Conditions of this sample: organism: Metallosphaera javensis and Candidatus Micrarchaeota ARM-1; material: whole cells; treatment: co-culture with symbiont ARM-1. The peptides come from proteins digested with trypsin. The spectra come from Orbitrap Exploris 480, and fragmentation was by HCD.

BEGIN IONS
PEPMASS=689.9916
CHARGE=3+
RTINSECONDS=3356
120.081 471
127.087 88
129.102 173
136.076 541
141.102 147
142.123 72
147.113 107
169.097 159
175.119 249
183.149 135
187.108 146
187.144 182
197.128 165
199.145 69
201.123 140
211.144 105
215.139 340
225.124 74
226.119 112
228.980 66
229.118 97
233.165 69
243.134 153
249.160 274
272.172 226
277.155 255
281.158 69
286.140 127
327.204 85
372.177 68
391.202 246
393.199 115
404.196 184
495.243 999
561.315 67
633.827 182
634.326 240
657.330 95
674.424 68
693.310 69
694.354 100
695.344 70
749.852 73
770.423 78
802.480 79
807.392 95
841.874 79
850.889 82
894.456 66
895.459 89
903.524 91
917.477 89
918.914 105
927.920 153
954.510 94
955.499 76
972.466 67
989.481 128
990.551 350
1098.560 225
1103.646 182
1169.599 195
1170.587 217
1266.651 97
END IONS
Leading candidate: LTGPSDLFDDP[Oxidation]AFDETRR (25%); or LTGP[Oxidation]SDLFDDPAFDETRR (10%); or something unlisted (65%)
Explained peaks, taking the likeliest candidate: 120.081 = imm. F; 175.119 = y1; 187.144 = a2; 197.128 = b2-H2O; 215.139 = b2; 281.158 = y4++; 495.243 = y8-H2O++; 561.315 = y4; 841.874 = y14-NH3++; 894.456 = y7; 918.914 = y16-NH3++; 989.481 = y8-H2O